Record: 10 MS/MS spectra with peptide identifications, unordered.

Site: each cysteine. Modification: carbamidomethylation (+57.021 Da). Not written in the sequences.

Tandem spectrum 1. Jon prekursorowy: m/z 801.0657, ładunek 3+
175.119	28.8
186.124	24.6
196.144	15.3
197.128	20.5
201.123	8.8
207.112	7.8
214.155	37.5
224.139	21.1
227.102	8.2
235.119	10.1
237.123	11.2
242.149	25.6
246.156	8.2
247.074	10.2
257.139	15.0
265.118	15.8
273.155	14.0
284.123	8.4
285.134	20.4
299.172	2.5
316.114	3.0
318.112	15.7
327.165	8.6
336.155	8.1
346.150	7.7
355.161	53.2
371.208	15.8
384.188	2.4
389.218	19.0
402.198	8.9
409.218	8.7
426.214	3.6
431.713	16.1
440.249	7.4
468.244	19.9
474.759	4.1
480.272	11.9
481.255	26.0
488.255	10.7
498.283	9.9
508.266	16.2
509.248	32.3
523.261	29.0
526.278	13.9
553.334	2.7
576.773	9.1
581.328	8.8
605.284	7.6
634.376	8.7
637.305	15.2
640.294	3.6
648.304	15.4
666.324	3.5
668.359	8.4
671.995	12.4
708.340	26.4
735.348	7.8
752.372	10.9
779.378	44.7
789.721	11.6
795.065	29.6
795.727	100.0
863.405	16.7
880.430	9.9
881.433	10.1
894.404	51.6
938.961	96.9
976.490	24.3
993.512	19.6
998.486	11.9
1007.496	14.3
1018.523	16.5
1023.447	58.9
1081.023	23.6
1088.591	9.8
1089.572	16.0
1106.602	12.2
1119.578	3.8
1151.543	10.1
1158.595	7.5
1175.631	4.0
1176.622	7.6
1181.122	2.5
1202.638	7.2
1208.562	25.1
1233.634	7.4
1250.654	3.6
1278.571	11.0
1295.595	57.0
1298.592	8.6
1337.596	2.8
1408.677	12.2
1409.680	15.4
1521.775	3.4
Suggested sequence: QLFHPEQLISGKEDAANNYAR
Match confidence: confident, 99%
Precursor error: -2.9 ppm
Bonds covered: 18 of 20
Precursor neutral mass: 2400.175 Da
Identified fragments: 1023.447 -> y_9; 1295.595 -> y_12; 355.161 -> internal PEQ; 894.404 -> y_8; 779.378 -> y_7; 214.155 -> a_2; 509.248 -> b_4-NH3; 795.065 -> precursor-H2O+++; 523.261 -> y_4; 175.119 -> y_1; 708.340 -> y_6; 242.149 -> b_2; 1208.562 -> y_11; 186.124 -> internal GK; 976.490 -> b_8-NH3; 224.139 -> b_2-H2O; 285.134 -> internal FH; 468.244 -> internal PEQL; 993.512 -> b_8; 389.218 -> b_3; 863.405 -> b_7-NH3; 508.266 -> b_4-H2O; 431.713 -> b_7-H2O++; 1089.572 -> b_9-NH3; 371.208 -> b_3-H2O; 648.304 -> y_12++; 1409.680 -> y_13 isotope; 637.305 -> y_5; 257.139 -> internal FH-CO; 273.155 -> internal SGK; 526.278 -> b_4; 1106.602 -> b_9; 1408.677 -> y_13; 998.486 -> y_18-NH3++; 1278.571 -> y_12-NH3; 752.372 -> b_6; 488.255 -> b_8-H2O++; 881.433 -> b_7 isotope; 235.119 -> internal HP; 1151.543 -> y_10; 498.283 -> a_4; 880.430 -> b_7; 1088.591 -> b_9-H2O; 402.198 -> internal SGKE; 581.328 -> internal PEQLI; 201.123 -> internal IS; 409.218 -> y_3; 668.359 -> internal PEQLIS; 227.102 -> internal PE; 246.156 -> y_2; 735.348 -> b_6-NH3; 1233.634 -> b_11-NH3; 1250.654 -> b_11; 1521.775 -> y_14; 316.114 -> internal EDA

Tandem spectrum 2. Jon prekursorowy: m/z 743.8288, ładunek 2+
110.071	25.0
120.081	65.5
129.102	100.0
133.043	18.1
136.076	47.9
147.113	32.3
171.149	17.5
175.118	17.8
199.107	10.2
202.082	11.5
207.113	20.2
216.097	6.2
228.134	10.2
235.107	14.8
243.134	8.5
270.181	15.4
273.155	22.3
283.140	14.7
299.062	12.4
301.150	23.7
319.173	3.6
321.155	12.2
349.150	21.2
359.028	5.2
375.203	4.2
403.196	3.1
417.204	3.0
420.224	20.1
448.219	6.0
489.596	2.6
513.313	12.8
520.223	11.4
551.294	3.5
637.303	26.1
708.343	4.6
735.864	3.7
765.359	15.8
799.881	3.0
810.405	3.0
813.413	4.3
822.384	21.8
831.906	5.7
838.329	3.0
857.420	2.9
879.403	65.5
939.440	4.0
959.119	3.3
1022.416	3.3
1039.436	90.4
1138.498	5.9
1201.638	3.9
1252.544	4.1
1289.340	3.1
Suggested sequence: FSGGVCGGGAGGGFGSR
Match confidence: confident, 99%
Precursor error: +0.8 ppm
Bonds covered: 10 of 16
Protein match: Keratin, type II cytoskeletal 1 (KRT1, A0A8C2RQG5)
Precursor neutral mass: 1485.643 Da
Identified fragments: 1039.436 -> y_12; 120.081 -> imm(F); 879.403 -> y_11; 637.303 -> y_7; 301.150 -> internal SGGV; 822.384 -> y_10; 349.150 -> b_4; 207.113 -> a_2; 420.224 -> a_5; 133.043 -> imm(C(cam)); 175.118 -> y_1; 765.359 -> y_9; 235.107 -> b_2; 321.155 -> a_4; 202.082 -> internal SGG; 520.223 -> y_12++; 448.219 -> b_5; 1138.498 -> y_13; 708.343 -> y_8; 1252.544 -> y_15; 319.173 -> y_3; 1022.416 -> y_12-NH3

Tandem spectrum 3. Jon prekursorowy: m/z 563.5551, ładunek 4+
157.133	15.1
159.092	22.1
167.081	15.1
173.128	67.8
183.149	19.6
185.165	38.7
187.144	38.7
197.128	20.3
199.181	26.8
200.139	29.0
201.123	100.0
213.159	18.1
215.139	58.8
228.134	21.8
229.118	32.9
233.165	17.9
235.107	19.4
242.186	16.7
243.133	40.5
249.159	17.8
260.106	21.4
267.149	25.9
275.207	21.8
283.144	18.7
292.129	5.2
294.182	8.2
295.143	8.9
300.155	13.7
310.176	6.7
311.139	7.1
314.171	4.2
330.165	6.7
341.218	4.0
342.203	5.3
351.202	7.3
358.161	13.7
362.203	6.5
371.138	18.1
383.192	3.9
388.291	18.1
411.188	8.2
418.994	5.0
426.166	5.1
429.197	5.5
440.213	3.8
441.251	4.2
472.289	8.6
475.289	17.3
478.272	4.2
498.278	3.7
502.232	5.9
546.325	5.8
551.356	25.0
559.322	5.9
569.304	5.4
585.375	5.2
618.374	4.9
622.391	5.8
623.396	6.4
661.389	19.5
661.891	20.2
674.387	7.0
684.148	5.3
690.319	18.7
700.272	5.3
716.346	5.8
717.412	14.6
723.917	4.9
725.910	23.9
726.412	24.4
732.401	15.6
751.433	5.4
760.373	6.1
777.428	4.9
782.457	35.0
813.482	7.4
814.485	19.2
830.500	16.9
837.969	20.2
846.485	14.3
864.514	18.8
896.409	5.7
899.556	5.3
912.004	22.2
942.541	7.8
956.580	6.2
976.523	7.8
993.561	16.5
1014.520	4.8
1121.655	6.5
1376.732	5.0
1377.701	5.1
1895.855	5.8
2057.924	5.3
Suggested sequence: ADLEMQIESLKEELAYLKK
Match confidence: confident, 99%
Precursor error: +4.2 ppm
Bonds covered: 13 of 18
Protein match: Keratin, type I cytoskeletal 14 (KRT14, P02533)
Precursor neutral mass: 2250.191 Da
Identified fragments: 782.457 -> y_13++; 551.356 -> y_4; 726.412 -> y_12++ isotope; 725.910 -> y_12++; 912.004 -> y_15++; 275.207 -> y_2; 661.891 -> y_11++ isotope; 837.969 -> y_14-NH3++; 661.389 -> y_11++; 864.514 -> y_7; 388.291 -> y_3; 993.561 -> y_8; 846.485 -> y_14++; 300.155 -> b_3; 358.161 -> internal DLE; 411.188 -> b_4-H2O; 976.523 -> y_16++; 330.165 -> internal IES; 1121.655 -> y_9; 502.232 -> internal LEMQ; 622.391 -> y_5; 429.197 -> b_4; 314.171 -> internal ELA

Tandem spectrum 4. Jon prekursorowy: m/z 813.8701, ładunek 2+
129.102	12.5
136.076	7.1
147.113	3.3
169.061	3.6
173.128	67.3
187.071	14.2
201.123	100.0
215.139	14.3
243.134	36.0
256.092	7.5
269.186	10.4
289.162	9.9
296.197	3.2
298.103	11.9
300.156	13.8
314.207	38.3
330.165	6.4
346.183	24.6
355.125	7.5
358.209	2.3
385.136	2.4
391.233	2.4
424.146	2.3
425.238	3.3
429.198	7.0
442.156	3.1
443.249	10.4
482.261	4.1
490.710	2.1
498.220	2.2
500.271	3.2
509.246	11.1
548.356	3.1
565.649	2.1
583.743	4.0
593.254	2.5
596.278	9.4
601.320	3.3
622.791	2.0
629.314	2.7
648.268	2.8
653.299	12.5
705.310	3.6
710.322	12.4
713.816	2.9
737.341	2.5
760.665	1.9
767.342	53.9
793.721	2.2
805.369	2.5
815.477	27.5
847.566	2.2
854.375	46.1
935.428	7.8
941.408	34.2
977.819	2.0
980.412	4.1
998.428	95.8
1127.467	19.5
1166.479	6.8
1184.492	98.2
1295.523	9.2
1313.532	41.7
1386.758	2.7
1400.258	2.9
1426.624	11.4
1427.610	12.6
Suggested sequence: SLLEGEGSSGGGSYGGGR
Match confidence: confident, 99%
Precursor error: -1.5 ppm
Bonds covered: 14 of 17
Precursor neutral mass: 1625.726 Da
Identified fragments: 201.123 -> b_2; 1184.492 -> y_14; 998.428 -> y_12; 173.128 -> a_2; 767.342 -> y_9; 854.375 -> y_10; 1313.532 -> y_15; 314.207 -> b_3; 243.134 -> internal LE; 941.408 -> y_11; 346.183 -> y_4; 1127.467 -> y_13; 215.139 -> internal LE-CO; 187.071 -> internal EG; 300.156 -> internal LEG; 653.299 -> y_7; 710.322 -> y_8; 1426.624 -> y_16; 509.246 -> y_5; 443.249 -> b_4; 289.162 -> y_3; 596.278 -> y_6; 1295.523 -> y_15-H2O; 136.076 -> imm(Y); 429.198 -> internal LEGE; 1166.479 -> y_14-H2O; 980.412 -> y_12-H2O; 482.261 -> b_5-H2O; 583.743 -> y_14-H2O++; 169.061 -> internal EG-H2O; 425.238 -> b_4-H2O; 601.320 -> a_6; 500.271 -> b_5; 296.197 -> b_3-H2O; 713.816 -> y_16++; 648.268 -> y_15-H2O++; 629.314 -> b_6; 490.710 -> y_12-H2O++

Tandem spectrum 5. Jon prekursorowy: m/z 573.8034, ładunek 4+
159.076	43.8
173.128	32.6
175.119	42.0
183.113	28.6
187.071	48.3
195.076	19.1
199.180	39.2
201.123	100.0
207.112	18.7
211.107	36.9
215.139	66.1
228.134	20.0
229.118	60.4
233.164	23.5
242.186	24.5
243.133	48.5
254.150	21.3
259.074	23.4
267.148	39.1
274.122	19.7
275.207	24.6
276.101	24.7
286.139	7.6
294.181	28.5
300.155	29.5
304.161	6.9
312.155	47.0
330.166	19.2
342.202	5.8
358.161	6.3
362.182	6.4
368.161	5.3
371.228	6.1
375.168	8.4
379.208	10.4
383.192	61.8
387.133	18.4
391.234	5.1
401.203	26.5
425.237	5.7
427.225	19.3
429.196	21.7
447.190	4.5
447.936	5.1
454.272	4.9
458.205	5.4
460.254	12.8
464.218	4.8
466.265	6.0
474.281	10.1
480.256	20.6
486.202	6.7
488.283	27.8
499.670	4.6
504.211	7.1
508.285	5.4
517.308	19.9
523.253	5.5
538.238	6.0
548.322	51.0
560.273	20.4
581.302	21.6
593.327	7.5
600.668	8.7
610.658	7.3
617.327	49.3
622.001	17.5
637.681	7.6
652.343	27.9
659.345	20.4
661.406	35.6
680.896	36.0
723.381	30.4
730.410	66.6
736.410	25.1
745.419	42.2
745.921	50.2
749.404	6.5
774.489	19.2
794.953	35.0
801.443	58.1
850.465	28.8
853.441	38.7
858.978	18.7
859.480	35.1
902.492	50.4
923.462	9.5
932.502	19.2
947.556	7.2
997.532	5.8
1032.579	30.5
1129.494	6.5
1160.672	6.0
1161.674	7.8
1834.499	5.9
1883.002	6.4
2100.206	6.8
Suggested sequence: ADLEM(ox)QVESLKEELICLKK
Match confidence: confident, 99%
Precursor error: +4.0 ppm
Bonds covered: 13 of 18
Protein match: Keratin 36 (KRT36, A0A452FUX2)
Precursor neutral mass: 2291.184 Da
Identified fragments: 548.322 -> y_4; 745.921 -> y_12++ isotope; 187.071 -> b_2; 312.155 -> internal ESL-H2O; 159.076 -> a_2; 745.419 -> y_12++; 680.896 -> y_11++; 661.406 -> y_5; 859.480 -> y_14++ isotope; 794.953 -> y_13++; 1032.579 -> y_8; 300.155 -> b_3; 850.465 -> y_14-NH3++; 401.203 -> a_4; 736.410 -> y_12-H2O++; 275.207 -> y_2; 429.196 -> b_4; 932.502 -> y_15++; 774.489 -> y_6; 330.166 -> internal ESL; 858.978 -> y_14++; 622.001 -> y_15+++; 375.168 -> internal M(ox)QV; 1161.674 -> y_9 isotope; 504.211 -> internal EM(ox)QV; 358.161 -> internal DLE; 371.228 -> internal LKE; 1160.672 -> y_9; 454.272 -> y_11+++

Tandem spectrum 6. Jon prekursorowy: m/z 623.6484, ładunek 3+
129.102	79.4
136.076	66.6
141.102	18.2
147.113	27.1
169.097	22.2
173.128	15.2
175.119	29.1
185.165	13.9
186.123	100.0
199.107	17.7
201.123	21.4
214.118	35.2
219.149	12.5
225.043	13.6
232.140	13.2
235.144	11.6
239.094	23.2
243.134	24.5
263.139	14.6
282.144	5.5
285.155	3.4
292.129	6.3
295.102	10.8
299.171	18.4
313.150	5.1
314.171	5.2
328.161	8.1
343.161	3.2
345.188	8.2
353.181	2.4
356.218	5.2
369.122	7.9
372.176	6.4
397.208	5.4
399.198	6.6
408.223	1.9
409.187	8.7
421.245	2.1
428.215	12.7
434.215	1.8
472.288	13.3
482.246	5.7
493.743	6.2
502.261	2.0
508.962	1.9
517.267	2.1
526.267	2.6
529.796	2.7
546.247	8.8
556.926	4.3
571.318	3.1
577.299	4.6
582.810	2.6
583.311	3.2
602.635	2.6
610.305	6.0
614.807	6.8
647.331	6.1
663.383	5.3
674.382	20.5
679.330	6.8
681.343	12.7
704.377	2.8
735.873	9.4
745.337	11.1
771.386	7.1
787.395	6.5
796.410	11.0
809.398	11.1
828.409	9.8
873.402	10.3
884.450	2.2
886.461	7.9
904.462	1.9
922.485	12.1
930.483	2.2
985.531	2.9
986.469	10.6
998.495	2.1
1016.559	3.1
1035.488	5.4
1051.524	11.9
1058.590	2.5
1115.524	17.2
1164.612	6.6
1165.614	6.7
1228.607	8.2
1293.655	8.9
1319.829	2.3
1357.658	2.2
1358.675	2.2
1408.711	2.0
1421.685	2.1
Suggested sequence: NVNALEIELQAQHSM(ox)R
Match confidence: confident, 99%
Precursor error: +1.2 ppm
Bonds covered: 12 of 15
Protein match: Keratin 36 (KRT36, A0A452FUX2)
Precursor neutral mass: 1867.923 Da
Identified fragments: 186.123 -> a_2; 214.118 -> b_2; 175.119 -> y_1; 299.171 -> internal NAL; 1115.524 -> y_9; 428.215 -> internal NALE; 681.343 -> y_6-CH4SO; 922.485 -> y_8-CH4SO; 1051.524 -> y_9-CH4SO; 745.337 -> y_6; 809.398 -> y_7-CH4SO; 796.410 -> y_14-CH4SO++; 986.469 -> y_8; 873.402 -> y_7; 828.409 -> y_14++; 735.873 -> y_12++; 1293.655 -> y_11-CH4SO; 546.247 -> y_4; 409.187 -> y_3; 345.188 -> y_3-CH4SO; 1228.607 -> y_10; 328.161 -> b_3; 771.386 -> y_13++; 679.330 -> y_11++; 614.807 -> y_10++; 1165.614 -> y_10-CH4SO isotope; 399.198 -> b_4; 1164.612 -> y_10-CH4SO; 372.176 -> internal EIE; 493.743 -> y_8++; 647.331 -> y_11-CH4SO++; 610.305 -> y_5-CH4SO; 482.246 -> y_4-CH4SO; 356.218 -> internal LEI; 314.171 -> internal ALE; 285.155 -> internal VNA; 583.311 -> y_10-CH4SO++ isotope; 582.810 -> y_10-CH4SO++; 1357.658 -> y_11

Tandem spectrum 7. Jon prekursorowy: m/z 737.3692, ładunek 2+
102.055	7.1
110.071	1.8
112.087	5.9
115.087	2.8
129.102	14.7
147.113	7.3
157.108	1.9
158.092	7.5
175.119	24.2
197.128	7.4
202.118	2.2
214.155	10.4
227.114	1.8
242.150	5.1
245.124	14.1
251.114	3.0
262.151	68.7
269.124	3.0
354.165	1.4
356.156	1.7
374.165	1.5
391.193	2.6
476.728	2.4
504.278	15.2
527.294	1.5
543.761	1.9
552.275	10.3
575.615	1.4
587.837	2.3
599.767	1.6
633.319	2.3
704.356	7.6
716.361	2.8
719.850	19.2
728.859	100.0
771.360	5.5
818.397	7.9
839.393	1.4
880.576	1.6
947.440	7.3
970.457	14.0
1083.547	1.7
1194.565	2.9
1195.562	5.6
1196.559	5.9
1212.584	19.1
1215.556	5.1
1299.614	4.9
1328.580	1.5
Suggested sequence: QLERENAELESR
Match confidence: confident, 99%
Precursor error: +1.3 ppm
Bonds covered: 10 of 11
Precursor neutral mass: 1472.724 Da
Identified fragments: 728.859 -> precursor-NH3++; 262.151 -> y_2; 175.119 -> y_1; 1212.584 -> b_10; 504.278 -> y_4; 245.124 -> y_2-NH3; 970.457 -> b_8; 214.155 -> a_2; 552.275 -> y_9++; 818.397 -> y_7; 704.356 -> y_6; 158.092 -> y_1-NH3; 947.440 -> y_8; 102.055 -> imm(E); 1196.559 -> b_10-NH3 isotope; 112.087 -> imm(R-NH3); 1195.562 -> b_10-NH3; 242.150 -> b_2; 1215.556 -> y_10-NH3; 1299.614 -> b_11; 1194.565 -> b_10-H2O; 391.193 -> y_3; 476.728 -> b_8-H2O++; 633.319 -> y_5; 157.108 -> y_1-H2O; 543.761 -> y_9-NH3++; 1083.547 -> b_9; 527.294 -> b_4; 374.165 -> y_3-NH3; 354.165 -> b_3-NH3

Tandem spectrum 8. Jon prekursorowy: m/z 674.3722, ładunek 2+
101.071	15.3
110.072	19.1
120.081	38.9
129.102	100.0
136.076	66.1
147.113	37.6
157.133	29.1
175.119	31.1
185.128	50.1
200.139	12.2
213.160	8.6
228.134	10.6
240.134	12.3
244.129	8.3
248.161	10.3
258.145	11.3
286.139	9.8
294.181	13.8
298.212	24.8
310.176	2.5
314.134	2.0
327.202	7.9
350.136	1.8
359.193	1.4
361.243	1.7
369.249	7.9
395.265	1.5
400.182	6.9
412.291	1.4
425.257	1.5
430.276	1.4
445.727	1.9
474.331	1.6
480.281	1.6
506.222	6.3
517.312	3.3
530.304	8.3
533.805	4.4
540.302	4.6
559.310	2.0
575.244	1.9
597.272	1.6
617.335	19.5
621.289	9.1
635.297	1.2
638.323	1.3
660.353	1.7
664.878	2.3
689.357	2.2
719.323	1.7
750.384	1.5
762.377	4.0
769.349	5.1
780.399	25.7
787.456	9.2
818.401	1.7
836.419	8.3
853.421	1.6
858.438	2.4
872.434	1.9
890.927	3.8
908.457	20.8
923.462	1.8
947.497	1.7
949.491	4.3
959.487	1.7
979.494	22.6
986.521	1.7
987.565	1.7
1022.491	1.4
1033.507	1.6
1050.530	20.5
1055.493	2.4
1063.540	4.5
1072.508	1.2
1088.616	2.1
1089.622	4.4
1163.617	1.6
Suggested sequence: ALIAAQYSGAQVR
Match confidence: confident, 98%
Precursor error: -0.6 ppm
Bonds covered: 8 of 12
Precursor neutral mass: 1346.730 Da
Identified fragments: 136.076 -> imm(Y); 185.128 -> b_2; 175.119 -> y_1; 157.133 -> a_2; 780.399 -> y_7; 298.212 -> b_3; 979.494 -> y_9; 908.457 -> y_8; 1050.530 -> y_10; 617.335 -> y_6; 101.071 -> imm(Q); 200.139 -> internal QV-CO; 228.134 -> internal QV; 530.304 -> y_5; 369.249 -> b_4; 858.438 -> b_9-NH3; 445.727 -> y_8-H2O++; 1033.507 -> y_10-NH3; 1163.617 -> y_11

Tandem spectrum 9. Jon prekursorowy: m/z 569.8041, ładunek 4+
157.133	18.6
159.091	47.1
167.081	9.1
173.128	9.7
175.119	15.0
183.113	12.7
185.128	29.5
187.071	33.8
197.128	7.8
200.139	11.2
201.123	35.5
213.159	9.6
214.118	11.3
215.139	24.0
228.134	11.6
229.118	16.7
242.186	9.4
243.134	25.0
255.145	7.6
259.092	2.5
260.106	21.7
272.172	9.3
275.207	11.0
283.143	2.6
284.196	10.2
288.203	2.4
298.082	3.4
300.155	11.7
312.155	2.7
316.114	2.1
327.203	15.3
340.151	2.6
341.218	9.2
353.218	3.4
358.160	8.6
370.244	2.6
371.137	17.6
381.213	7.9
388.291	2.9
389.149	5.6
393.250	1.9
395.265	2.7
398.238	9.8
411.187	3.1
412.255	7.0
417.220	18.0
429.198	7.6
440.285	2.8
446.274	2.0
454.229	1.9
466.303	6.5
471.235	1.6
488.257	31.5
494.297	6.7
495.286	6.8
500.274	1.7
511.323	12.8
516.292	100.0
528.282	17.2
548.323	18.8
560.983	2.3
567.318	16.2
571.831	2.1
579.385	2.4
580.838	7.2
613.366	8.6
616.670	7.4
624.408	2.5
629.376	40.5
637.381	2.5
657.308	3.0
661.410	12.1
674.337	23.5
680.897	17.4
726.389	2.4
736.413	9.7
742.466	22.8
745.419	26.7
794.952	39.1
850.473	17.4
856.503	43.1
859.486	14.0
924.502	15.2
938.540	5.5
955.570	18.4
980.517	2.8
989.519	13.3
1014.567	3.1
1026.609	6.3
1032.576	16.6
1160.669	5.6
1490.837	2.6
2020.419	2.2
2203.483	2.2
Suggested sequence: ADLEMQVESLKEELICLKK
Match confidence: confident, 99%
Precursor error: +3.0 ppm
Bonds covered: 13 of 18
Protein match: Keratin 36 (KRT36, A0A452FUX2)
Precursor neutral mass: 2275.187 Da
Identified fragments: 794.952 -> y_13++; 187.071 -> b_2; 745.419 -> y_12++; 548.323 -> y_4; 371.137 -> internal EMQ-H2O; 680.897 -> y_11++; 850.473 -> y_14-NH3++; 1032.576 -> y_8; 924.502 -> y_15++; 661.410 -> y_5; 300.155 -> b_3; 275.207 -> y_2; 736.413 -> y_12-H2O++; 358.160 -> internal DLE; 429.198 -> b_4; 616.670 -> y_15+++; 580.838 -> y_9++; 1160.669 -> y_9; 389.149 -> internal EMQ; 411.187 -> b_4-H2O; 1014.567 -> y_8-H2O; 388.291 -> y_3; 980.517 -> y_16-NH3++; 340.151 -> internal DLE-H2O; 637.381 -> y_10++; 571.831 -> y_9-H2O++; 500.274 -> internal LKEE
Likely interfering peptide: LAVNLIPFPR [z=2] - 175.119 -> y_1; 185.128 -> b_2; 272.172 -> y_2; 284.196 -> b_3; 398.238 -> b_4; 511.323 -> b_5; 516.292 -> y_4; 624.408 -> b_6; 629.376 -> y_5; 742.466 -> y_6; 856.503 -> y_7; 955.570 -> y_8; 1026.609 -> y_9

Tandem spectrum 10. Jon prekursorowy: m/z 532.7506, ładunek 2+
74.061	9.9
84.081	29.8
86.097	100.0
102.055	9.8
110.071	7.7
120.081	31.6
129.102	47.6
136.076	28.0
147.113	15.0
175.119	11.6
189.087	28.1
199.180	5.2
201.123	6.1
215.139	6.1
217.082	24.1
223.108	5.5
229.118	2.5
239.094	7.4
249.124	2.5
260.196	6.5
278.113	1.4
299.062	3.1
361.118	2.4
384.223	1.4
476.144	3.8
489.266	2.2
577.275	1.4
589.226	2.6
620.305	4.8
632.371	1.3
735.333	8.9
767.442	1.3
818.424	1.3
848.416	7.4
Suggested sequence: SEIDMNDIK
Match confidence: fairly confident, 95%
Precursor error: +1.0 ppm
Bonds covered: 6 of 8
Protein match: Annexin (ANXA1, A0A452FG03)
Precursor neutral mass: 1063.487 Da
Identified fragments: 86.097 -> imm(L/I); 129.102 -> y_1-H2O; 84.081 -> imm(K-NH3); 189.087 -> a_2; 217.082 -> b_2; 147.113 -> y_1; 102.055 -> imm(E); 735.333 -> y_6; 848.416 -> y_7; 260.196 -> y_2; 201.123 -> internal ID-CO; 620.305 -> y_5; 476.144 -> internal DMND; 229.118 -> internal ID; 361.118 -> internal DMN; 489.266 -> y_4

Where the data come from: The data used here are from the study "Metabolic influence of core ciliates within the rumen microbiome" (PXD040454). Sampled organism(s): Capra hircus. Protease for the digest: trypsin. The instrument in this experiment was Q Exactive HF.